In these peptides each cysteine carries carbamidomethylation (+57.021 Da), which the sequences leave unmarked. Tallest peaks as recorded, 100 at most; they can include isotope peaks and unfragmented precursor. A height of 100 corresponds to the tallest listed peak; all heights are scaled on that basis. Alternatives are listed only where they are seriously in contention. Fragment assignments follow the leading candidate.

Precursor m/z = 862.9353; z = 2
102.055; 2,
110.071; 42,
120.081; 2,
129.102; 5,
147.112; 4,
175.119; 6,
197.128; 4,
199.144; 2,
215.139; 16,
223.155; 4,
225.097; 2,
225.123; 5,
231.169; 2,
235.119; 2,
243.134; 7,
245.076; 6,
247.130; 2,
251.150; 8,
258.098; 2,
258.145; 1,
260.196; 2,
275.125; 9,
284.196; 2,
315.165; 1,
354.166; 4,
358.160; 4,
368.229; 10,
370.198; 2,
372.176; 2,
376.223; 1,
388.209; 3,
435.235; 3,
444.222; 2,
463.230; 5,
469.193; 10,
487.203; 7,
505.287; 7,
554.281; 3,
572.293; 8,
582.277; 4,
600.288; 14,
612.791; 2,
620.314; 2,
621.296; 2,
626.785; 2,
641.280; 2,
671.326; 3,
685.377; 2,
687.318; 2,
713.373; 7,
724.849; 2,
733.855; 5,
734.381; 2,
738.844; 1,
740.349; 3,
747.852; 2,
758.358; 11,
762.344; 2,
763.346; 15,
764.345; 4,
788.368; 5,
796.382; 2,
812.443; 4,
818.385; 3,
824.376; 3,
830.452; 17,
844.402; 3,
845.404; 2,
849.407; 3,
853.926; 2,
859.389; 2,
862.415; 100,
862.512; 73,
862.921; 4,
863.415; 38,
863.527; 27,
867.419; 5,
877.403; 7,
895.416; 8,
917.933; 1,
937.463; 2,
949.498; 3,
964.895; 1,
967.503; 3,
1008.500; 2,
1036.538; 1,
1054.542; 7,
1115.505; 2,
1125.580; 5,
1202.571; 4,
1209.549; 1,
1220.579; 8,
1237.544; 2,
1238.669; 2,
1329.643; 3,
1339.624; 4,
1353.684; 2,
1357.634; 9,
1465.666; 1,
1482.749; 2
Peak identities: 231.169 (y2) | 368.229 (y3) | 505.287 (y4) | 620.314 (y5) | 830.452 (y7) | 967.503 (y8) | 1054.542 (y9) | 1125.580 (y10) | 1238.669 (y11) | 1353.684 (y12) | 243.134 (b2) | 372.176 (b3) | 487.203 (b4) | 600.288 (b5) | 671.326 (b6) | 758.358 (b7) | 895.416 (b8) | 1220.579 (b11) | 1357.634 (b12) | 747.852 (b13^2+) | 812.443 (y7-H2O) | 949.498 (y8-H2O) | 1036.538 (y9-H2O) | 225.123 (b2-H2O) | 354.166 (b3-H2O) | 469.193 (b4-H2O) | 582.277 (b5-H2O) | 740.349 (b7-H2O) | 877.403 (b8-H2O) | 1202.571 (b11-H2O) | 1339.624 (b12-H2O) | 738.844 (b13-H2O^2+) | 102.055 (a1) | 215.139 (a2) | 572.293 (a5) | 867.419 (a8) | 1329.643 (a12) | 853.926 (prec-H2O^2+) | 223.155 (HL-CO internal) | 225.097 (SH internal) | 235.119 (HP internal) | 245.076 (ED internal) | 247.130 (HH-CO internal) | 251.150 (HL internal) | 275.125 (HH internal) | 358.160 (LED internal) | 388.209 (HHL internal) | 435.235 (SHPL internal) | 463.230 (HPLD internal) | 713.373 (PLDHHL internal) | 110.071 (imm(H))
Top hit: ELEDLASHPLDHHLV, probability 99%
Formula: C76H117N21O25
Matched intensity: 46%
Bond coverage: 11 of 14
Protein's organism: Homo sapiens
Measured neutral mass: 1723.856 Da
Order not fixed by the main ion series: E1-L2, P9-L10, L14-V15

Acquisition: Organism: Homo sapiens. Conditions of this sample: clinical group: histologically normal; time: adult; material: lung; extract: basic reversed-phase peptide fractionation; method: basic reversed-phase fractionation, LTQ Orbitrap Velos; fraction: 01. Peptide fragmentation: HCD.